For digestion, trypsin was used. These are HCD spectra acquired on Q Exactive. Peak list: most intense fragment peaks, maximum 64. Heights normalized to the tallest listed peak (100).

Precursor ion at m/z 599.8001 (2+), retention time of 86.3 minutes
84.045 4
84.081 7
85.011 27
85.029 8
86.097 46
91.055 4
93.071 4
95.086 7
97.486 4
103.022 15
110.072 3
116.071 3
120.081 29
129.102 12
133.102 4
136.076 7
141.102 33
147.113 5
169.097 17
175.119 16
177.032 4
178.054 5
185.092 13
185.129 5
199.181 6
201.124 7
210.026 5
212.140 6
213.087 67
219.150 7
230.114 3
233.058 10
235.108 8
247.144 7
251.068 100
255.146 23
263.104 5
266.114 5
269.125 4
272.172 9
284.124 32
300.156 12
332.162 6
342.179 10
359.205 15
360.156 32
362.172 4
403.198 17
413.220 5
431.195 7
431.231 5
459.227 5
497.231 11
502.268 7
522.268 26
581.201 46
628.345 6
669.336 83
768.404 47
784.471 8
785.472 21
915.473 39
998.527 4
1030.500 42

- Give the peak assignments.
  175.119 = y1 +R, 272.172 = y2 +P, 359.205 = y3 +S, 522.268 = y4 +Y, 669.336 = y5 +F, 768.404 = y6 +V, 915.473 = y7 +F, 1030.500 = y8 +D, 169.097 = b2 +AP, 284.124 = b3 +D, 431.195 = b4 +F, 255.146 = y2-NH3, 342.179 = y3-NH3, 266.114 = b3-H2O, 141.102 = a2, 403.198 = a4, 185.092 = internal SP, 213.087 = internal PD, 219.150 = internal FV-CO, 235.108 = internal DF-CO, 247.144 = internal FV, 263.104 = internal DF, 360.156 = internal PDF, 362.172 = internal DFV, 459.227 = internal PDFV, 120.081 = imm(F), 136.076 = imm(Y)

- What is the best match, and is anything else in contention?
    APDFVFYSPR, firm

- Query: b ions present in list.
  b2, b3 and b4.

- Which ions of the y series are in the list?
  y1, y2, y3, y4, y5, y6, y7 and y8.